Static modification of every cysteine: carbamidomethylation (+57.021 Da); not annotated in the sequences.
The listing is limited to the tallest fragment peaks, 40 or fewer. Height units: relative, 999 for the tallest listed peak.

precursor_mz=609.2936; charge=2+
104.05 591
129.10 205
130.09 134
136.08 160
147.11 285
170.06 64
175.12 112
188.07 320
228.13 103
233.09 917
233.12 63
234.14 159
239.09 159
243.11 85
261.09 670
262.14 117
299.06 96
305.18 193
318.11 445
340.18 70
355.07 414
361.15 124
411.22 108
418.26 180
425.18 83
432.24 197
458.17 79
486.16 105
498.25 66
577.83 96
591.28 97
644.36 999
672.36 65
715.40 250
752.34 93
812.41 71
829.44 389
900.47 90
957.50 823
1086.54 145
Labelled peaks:
- 147.11: y1 +K
- 234.14: y2 +S
- 305.18: y3 +A
- 418.26: y4 +L
- 644.36: y6 +PE
- 715.40: y7 +A
- 829.44: y8 +N
- 900.47: y9 +A
- 957.50: y10 +G
- 1086.54: y11 +E
- 261.09: b2 +ME
- 318.11: b3 +G
- 129.10: y1-H2O
- 130.09: y1-NH3
- 812.41: y8-NH3
- 486.16: b5-NH3
- 233.09: a2
- 243.11: internal GAN
- 340.18: internal PEL
- 411.22: internal APEL
- 498.25: internal PELAS
- 104.05: Imm-M
Proposed sequence: MEGANAPELASK - 0.99
PTMs: none
Molecular formula: C50H84N14O19S
Matched intensity: 74%
Bond coverage: 10 of 11
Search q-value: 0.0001
Taxon: Marchantia polymorpha
Residues the ladder does not order: P7-E8

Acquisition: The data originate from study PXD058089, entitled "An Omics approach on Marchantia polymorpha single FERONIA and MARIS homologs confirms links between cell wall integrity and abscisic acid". Sample species: Marchantia polymorpha. The sample: run type: fraction series; material: thallus with rhizoids; pooled conditions: Tak-1, Tak-2, Mpfer-1, Mpmri-1; extract: strong cation exchange fractionation; fraction: SCX fraction 5. Proteins were digested with trypsin. The mass spectrometer used was Q Exactive Plus, with HCD as the fragmentation method.